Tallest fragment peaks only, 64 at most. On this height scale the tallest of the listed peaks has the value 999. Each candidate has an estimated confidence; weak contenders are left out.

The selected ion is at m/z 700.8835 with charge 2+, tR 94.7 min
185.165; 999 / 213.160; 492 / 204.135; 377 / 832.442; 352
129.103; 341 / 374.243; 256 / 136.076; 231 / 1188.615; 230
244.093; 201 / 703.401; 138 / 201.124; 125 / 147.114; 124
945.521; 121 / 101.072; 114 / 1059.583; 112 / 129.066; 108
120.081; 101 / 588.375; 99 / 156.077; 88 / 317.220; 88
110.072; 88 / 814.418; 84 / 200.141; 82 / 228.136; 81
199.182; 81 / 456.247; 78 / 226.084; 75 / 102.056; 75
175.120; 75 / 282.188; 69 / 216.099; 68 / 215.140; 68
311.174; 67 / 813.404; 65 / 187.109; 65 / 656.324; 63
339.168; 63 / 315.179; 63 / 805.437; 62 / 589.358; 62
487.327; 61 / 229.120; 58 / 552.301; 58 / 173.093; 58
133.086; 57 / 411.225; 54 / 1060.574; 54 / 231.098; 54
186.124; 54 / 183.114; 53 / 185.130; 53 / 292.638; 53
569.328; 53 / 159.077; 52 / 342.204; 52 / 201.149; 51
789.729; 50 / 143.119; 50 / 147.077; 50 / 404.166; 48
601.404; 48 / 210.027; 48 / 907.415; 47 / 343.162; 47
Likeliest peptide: LVENIEDTIGIGK
Confidence: very high
Lower-ranked matches: none close
PTMs: none | Mass error: -2.4 ppm | Explained intensity: 69% | Backbone bonds with an ion: 11 of 12
Ion assignments:
147.114 → y1 +K
204.135 → y2 +G
317.220 → y3 +I
374.243 → y4 +G
487.327 → y5 +I
588.375 → y6 +T
703.401 → y7 +D
832.442 → y8 +E
945.521 → y9 +I
1059.583 → y10 +N
1188.615 → y11 +E
213.160 → b2 +LV
342.204 → b3 +E
456.247 → b4 +N
569.328 → b5 +I
813.404 → b7 +ED
129.103 → y1-H2O
186.124 → y2-H2O
187.109 → y2-NH3
552.301 → b5-NH3
185.165 → a2
200.141 → int(NI-CO)
201.124 → int(VE-CO)
215.140 → int(TI)
216.099 → int(EN-CO)
226.084 → int(EN-H2O)
228.136 → int(NI)
229.120 → int(VE)
244.093 → int(EN)
343.162 → int(VEN)
102.056 → E immonium

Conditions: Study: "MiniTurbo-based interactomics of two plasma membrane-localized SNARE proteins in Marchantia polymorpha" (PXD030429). This sample is of Marchantia polymorpha origin. Digestion of the proteins employed trypsin. Mass spectrometer Q Exactive, fragmentation HCD.